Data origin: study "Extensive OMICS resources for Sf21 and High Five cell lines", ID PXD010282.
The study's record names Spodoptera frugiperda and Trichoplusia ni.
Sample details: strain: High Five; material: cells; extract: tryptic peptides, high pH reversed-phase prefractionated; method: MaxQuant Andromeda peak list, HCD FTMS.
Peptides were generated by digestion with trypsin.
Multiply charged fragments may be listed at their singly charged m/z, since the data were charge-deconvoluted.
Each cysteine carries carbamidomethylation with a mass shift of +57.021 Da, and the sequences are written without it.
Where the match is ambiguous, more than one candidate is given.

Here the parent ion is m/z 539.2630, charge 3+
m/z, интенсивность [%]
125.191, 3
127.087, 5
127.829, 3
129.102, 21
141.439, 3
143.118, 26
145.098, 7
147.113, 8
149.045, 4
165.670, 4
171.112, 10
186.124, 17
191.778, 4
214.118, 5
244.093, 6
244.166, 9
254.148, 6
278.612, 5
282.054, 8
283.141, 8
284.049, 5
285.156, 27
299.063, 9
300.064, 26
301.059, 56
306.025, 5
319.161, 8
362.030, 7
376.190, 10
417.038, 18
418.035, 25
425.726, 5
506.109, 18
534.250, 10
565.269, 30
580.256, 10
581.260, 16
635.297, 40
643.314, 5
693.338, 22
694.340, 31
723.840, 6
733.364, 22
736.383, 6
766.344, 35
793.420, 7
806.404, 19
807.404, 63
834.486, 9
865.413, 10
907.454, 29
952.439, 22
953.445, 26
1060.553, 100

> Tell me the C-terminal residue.
It is lysine (K).

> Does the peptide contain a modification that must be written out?
The answer is yes: deamidation on N1.

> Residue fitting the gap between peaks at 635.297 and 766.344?
Subtraction gives 131.047, which matches the residue mass of methionine (M) (131.040).

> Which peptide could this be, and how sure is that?
N(+0.98)SKPHVSVMTSQGDK, probability 0.98

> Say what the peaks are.
147.113 is y1, 319.161 is y3, 534.250 is y5, 635.297 is y6, 766.344 is y7, 865.413 is y8, 952.439 is y9, 643.314 is y12++, 565.269 is b5, 283.141 is b5++, 376.190 is b7++, 425.726 is b8++, 129.102 is y1-H2O, 733.364 is b7-H2O, 953.445 is y9 isotope

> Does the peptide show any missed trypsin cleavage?
None present.

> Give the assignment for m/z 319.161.
m/z 319.161: y3, the last 3 residues (GDK), charge 1+.

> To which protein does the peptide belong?
Endoplasmic reticulum chaperone BIP (LOC113494618, Q0MUU6, Trichoplusia ni), residues 126 to 140; it is shared, with other genes numbering 1.